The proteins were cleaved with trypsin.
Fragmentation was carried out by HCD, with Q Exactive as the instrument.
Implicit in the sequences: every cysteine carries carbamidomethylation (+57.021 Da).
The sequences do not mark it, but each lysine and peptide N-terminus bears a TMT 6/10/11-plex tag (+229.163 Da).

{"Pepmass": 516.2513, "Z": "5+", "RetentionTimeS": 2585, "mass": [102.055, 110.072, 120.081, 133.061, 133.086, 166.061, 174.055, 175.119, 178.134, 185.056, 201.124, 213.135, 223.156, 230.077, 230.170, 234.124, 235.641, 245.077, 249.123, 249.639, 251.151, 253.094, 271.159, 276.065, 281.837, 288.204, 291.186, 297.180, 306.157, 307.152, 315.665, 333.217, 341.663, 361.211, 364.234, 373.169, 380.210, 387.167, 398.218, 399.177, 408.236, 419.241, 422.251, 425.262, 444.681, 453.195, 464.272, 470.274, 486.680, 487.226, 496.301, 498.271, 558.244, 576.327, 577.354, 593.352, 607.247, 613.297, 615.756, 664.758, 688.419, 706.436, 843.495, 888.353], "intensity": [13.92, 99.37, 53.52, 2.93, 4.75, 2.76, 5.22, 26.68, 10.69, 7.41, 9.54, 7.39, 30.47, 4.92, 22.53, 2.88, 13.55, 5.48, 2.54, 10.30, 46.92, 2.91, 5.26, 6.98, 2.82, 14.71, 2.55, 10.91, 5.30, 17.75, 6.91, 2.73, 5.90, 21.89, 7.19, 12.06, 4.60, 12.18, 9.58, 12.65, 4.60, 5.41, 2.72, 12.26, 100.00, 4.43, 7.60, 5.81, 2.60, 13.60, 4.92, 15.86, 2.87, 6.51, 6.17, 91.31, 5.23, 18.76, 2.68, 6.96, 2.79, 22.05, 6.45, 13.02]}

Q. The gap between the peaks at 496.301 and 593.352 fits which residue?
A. The residue matching the gap of 97.051 is proline (P), residue mass 97.053.

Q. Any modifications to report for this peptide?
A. No modification to report.

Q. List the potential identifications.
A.
  MHDCDINDDEFLHLPAHLR | very strong

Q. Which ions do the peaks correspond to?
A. 102.055 [imm(E)] | 110.072 [imm(H)] | 120.081 [imm(F)] | 175.119 [y1] | 213.135 [y3(2+)] | 223.156 [LH-CO internal] | 230.077 [ND internal] | 230.170 [cleaved tag] | 245.077 [DE internal] | 249.639 [b2(2+)] | 251.151 [LH internal] | 253.094 [HD internal] | 276.065 [DC internal] | 281.837 [y7(3+)] | 288.204 [y2] | 297.180 [y5(2+)] | 306.157 [PAH internal] | 307.152 [b3(2+)] | 333.217 [a1] | 361.211 [b1] | 364.234 [LHL internal] | 387.167 [b4(2+)] | 398.218 [FLH internal] | 408.236 [y3-NH3] | 419.241 [HLPA internal] | 422.251 [y7(2+)] | 425.262 [y3] | 444.681 [b5(2+)] | 470.274 [a2] | 496.301 [y4] | 498.271 [b2] | 558.244 [b7(2+)] | 576.327 [y5-NH3] | 593.352 [y5] | 607.247 [b8-NH3(2+)] | 613.297 [b3] | 615.756 [b8(2+)] | 664.758 [b9-NH3(2+)] | 706.436 [y6] | 843.495 [y7] | 888.353 [b5]

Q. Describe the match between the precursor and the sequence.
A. With a calculated m/z of 516.2493, the error comes to +3.8 ppm.